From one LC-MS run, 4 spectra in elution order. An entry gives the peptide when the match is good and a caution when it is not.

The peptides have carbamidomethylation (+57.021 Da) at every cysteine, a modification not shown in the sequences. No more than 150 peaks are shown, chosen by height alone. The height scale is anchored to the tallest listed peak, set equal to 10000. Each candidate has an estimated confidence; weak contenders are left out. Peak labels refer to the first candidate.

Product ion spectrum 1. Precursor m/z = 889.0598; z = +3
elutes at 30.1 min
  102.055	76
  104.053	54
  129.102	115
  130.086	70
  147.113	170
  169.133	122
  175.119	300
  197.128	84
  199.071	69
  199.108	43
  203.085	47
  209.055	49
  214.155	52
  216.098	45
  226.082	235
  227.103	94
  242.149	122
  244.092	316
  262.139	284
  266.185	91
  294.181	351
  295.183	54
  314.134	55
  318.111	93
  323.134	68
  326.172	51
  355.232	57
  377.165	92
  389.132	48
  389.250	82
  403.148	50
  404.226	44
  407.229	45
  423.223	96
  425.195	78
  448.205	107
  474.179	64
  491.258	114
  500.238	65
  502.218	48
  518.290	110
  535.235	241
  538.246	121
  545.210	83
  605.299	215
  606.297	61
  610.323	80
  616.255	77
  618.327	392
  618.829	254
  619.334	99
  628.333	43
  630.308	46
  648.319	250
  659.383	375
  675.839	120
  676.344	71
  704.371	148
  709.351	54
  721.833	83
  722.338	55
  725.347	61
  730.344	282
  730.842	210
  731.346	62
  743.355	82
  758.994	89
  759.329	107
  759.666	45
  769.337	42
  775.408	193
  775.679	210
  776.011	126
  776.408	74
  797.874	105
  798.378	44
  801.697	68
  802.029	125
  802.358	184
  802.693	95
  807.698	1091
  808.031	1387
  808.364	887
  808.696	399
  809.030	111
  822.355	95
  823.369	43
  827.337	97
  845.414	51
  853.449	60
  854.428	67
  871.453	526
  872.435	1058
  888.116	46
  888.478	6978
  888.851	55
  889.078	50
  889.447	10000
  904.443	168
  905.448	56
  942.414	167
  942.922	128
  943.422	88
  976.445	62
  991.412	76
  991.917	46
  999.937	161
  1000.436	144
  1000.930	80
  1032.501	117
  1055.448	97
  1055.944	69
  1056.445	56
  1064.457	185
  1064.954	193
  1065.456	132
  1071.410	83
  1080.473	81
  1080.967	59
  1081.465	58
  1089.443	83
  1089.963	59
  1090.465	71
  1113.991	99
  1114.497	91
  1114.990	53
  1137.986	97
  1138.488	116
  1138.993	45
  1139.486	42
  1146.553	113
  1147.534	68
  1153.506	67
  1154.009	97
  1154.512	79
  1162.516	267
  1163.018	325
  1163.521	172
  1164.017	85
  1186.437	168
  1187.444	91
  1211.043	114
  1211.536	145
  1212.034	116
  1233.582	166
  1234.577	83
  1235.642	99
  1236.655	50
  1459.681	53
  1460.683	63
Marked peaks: y1 at 147.113, y2 at 262.139, y6 at 709.351, y10 at 1235.642, y10^2 at 618.327, y11^2 at 675.839, y13^2 at 797.874, y16^2 at 942.414, y17^2 at 999.937, y18^2 at 1064.457, y19^2 at 1113.991, y20^2 at 1162.516, y21^2 at 1211.043, y21^3 at 807.698, b2 at 244.092, y1-H2O at 129.102, y1-NH3 at 130.086, y17-NH3^2 at 991.412, y20-H2O^2 at 1153.506, b2-H2O at 226.082, b3-H2O at 323.134, a1 at 102.055, a2 at 216.098, int PPV at 294.181, int PVE at 326.172, int PPVE at 423.223, int PPVED at 538.246, int PPV iso1 at 295.183, y10^2 iso1 at 618.829, y10^2 iso2 at 619.334, y11^2 iso1 at 676.344, y13^2 iso1 at 798.378, y21^3 iso1 at 808.031, y21^3 iso2 at 808.364, y21^3 iso3 at 808.696, y16^2 iso1 at 942.922, y16^2 iso2 at 943.422, y17-NH3^2 iso1 at 991.917, y17^2 iso1 at 1000.436, y17^2 iso2 at 1000.930, y18^2 iso1 at 1064.954, y18^2 iso2 at 1065.456, y19^2 iso1 at 1114.497, y19^2 iso2 at 1114.990, y20-H2O^2 iso1 at 1154.009, y20-H2O^2 iso2 at 1154.512, y20^2 iso1 at 1163.018, y20^2 iso2 at 1163.521, y20^2 iso3 at 1164.017, y21^2 iso1 at 1211.536, y21^2 iso2 at 1212.034, y10 iso1 at 1236.655
Sequence: ENPPVEDSSDEDDKRNQGNLYDK with an M+1 precursor [90%]

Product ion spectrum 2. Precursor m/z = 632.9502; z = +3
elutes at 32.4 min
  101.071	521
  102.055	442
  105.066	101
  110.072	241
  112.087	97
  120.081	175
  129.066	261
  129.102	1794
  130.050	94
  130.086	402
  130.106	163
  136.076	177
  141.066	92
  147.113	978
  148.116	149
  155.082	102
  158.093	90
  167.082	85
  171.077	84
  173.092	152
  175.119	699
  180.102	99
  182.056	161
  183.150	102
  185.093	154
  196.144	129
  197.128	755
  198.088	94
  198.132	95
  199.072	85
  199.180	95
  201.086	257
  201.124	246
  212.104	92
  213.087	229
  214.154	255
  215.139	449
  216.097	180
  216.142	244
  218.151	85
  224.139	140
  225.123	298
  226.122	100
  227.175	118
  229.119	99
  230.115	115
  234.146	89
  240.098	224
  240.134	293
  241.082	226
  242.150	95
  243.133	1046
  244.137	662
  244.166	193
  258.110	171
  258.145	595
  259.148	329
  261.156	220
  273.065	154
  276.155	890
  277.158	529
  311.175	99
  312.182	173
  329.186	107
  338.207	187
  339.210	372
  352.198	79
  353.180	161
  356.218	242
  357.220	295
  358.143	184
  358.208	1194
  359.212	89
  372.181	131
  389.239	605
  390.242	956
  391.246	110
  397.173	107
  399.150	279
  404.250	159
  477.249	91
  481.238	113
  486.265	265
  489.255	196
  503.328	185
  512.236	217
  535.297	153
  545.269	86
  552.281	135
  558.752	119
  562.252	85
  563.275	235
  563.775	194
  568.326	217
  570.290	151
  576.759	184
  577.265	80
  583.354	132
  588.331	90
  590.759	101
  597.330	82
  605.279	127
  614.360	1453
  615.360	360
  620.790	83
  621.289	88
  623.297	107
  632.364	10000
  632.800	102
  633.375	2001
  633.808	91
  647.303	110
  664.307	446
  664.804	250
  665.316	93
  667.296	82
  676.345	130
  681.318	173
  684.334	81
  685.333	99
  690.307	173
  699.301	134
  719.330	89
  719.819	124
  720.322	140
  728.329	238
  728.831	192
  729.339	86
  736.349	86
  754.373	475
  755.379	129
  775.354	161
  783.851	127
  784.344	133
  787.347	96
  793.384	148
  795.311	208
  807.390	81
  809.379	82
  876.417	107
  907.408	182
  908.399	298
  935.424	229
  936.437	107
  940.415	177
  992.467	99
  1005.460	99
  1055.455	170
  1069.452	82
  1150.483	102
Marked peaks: y1 at 147.113, y2 at 276.155, y3 at 404.250, y4 at 535.297, y6 at 793.384, y7 at 940.415, y8 at 1069.452, y11^2 at 699.301, b2 at 242.150, b5 at 570.290, y1-H2O at 129.102, y1-NH3 at 130.086, y2-H2O at 258.145, y5-NH3 at 647.303, y6-H2O at 775.354, y7-CH4SO at 876.417, y8-CH4SO at 1005.460, y9-NH3^2 at 590.759, y11-H2O^2 at 690.307, b2-H2O at 224.139, b2-NH3 at 225.123, b3-H2O at 352.198, b3-NH3 at 353.180, b4-H2O at 481.238, b5-H2O at 552.281, b6-H2O at 681.318, b7-H2O at 809.379, a1 at 101.071, a2 at 214.154, E immonium at 102.055, y1-H2O iso1 at 130.106, y1 iso1 at 148.116
Sequence: QLQEAEQEM(ox)EEMKEK with an M+1 precursor [99%]

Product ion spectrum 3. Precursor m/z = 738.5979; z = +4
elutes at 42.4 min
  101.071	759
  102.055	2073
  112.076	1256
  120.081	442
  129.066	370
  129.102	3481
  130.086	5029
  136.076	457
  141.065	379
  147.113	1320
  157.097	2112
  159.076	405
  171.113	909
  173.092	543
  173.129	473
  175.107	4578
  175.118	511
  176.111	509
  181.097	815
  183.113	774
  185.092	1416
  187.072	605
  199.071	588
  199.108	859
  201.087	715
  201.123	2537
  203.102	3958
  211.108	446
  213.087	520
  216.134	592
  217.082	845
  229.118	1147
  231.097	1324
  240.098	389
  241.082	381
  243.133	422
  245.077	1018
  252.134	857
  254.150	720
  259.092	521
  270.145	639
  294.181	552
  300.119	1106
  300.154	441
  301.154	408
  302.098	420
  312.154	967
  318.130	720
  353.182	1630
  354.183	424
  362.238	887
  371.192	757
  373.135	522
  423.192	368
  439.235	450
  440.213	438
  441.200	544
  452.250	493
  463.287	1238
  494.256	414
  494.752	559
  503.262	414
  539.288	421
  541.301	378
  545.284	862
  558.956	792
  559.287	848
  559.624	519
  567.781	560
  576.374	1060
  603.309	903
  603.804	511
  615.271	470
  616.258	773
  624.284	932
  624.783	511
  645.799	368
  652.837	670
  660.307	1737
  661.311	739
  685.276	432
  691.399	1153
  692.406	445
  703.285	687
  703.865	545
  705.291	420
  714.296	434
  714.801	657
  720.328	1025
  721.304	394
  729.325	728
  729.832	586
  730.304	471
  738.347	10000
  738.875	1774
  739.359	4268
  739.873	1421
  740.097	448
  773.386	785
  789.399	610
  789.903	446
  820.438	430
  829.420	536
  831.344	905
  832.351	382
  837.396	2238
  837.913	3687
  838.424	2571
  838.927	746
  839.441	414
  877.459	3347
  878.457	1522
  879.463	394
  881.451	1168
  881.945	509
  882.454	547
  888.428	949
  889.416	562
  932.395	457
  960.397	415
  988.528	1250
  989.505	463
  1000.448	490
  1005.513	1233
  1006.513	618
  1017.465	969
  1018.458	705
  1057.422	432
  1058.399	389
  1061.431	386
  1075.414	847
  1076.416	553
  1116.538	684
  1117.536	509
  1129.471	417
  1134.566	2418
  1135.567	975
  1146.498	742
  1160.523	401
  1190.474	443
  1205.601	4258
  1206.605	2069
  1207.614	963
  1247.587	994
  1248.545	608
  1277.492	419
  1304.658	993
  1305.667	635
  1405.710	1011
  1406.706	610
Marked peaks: y1 at 147.113, y3 at 362.238, y4 at 463.287, y5 at 576.374, y6 at 691.399, y7 at 820.438, y8 at 877.459, y8^2 at 439.235, y9 at 1005.513, y9^2 at 503.262, y10 at 1134.566, y10^2 at 567.781, y11 at 1205.601, y11^2 at 603.309, y12 at 1304.658, y12^2 at 652.837, y13 at 1405.710, y15^2 at 789.399, y16^3 at 558.956, y17^2 at 881.451, b2 at 203.102, b3 at 318.130, b9 at 932.395, b10 at 1061.431, b11 at 1190.474, b12 at 1277.492, y1-H2O at 129.102, y1-NH3 at 130.086, y9-H2O^2 at 494.256, y9-NH3^2 at 494.752, y10-H2O at 1116.538, y16-NH3^2 at 829.420, b2-H2O at 185.092, b3-H2O at 300.119, a2 at 175.107, int GA at 129.066, int EG-CO at 159.076, int VA at 171.113, int TA at 173.092, int TV-CO at 173.129, int PT-H2O at 181.097, int TV-H2O at 183.113, int EG at 187.072, int TD-H2O at 199.071, int PT at 199.108, int AE at 201.087, int TV at 201.123, int SK at 216.134, int TD at 217.082, int DI at 229.118, int EE-CO at 231.097, int EE-H2O at 241.082, int DE at 245.077, int PTA-H2O at 252.134, int EE at 259.092, int PTA at 270.145, int VAE at 300.154, int DEG at 302.098, int PTAT at 371.192, int NEE at 373.135, int PTATVA at 541.301, Q immonium at 101.071, E immonium at 102.055, a2 iso1 at 176.111, y16^3 iso1 at 559.287, y16^3 iso2 at 559.624, y6 iso1 at 692.406, y15^2 iso1 at 789.903, y8 iso1 at 878.457, y8 iso2 at 879.463, y17^2 iso1 at 881.945, y17^2 iso2 at 882.454, y9 iso1 at 1006.513, y10-H2O iso1 at 1117.536, y10 iso1 at 1135.567, y11 iso1 at 1206.605, y11 iso2 at 1207.614, y12 iso1 at 1305.667, y13 iso1 at 1406.706
Sequence: TTDEGAKN(deam)NEESPTATVAEQGEDITSKK [50%]; else TTDEGAKNN(deam)EESPTATVAEQGEDITSKK [45%]

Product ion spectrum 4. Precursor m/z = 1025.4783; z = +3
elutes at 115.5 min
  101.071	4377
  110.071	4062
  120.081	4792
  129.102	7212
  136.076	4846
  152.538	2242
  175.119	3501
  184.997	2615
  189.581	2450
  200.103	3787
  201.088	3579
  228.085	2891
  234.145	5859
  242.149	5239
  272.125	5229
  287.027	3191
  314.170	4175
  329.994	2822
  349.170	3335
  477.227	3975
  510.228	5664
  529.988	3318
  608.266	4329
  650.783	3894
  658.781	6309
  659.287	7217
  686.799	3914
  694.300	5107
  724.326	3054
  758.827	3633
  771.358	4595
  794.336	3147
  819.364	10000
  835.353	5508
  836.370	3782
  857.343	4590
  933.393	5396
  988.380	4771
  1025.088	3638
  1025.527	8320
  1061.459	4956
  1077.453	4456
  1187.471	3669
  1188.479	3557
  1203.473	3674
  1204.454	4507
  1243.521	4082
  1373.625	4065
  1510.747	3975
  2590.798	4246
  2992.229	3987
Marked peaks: y2 at 234.145, y3 at 349.170, y4 at 477.227, y5 at 608.266, y7 at 819.364, y8 at 933.393, y10 at 1061.459, y13 at 1373.625, b5 at 510.228, b8 at 857.343, b11 at 1203.473, b12^2 at 658.781, b13^2 at 694.300, b14^2 at 758.827, b15^2 at 794.336, y1-H2O at 129.102, y12-NH3 at 1243.521, int AGA at 200.103, int AEA at 272.125, int IAE at 314.170, Q immonium at 101.071, H immonium at 110.071, b12^2 iso1 at 659.287
Sequence: HSADVMSEM(ox)AQIAEALLQAGANPNMQDSK with an M+1 precursor [98%]

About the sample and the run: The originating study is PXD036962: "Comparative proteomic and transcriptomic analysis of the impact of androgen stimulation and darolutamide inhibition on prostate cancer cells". The sample originates from Homo sapiens. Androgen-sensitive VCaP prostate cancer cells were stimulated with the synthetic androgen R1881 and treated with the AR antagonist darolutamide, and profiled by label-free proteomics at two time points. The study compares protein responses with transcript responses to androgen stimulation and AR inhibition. Sample conditions: strain: VCaP; material: prostate cancer cell line. Protein cleavage by trypsin. Data were collected with HCD fragmentation on Q Exactive Plus.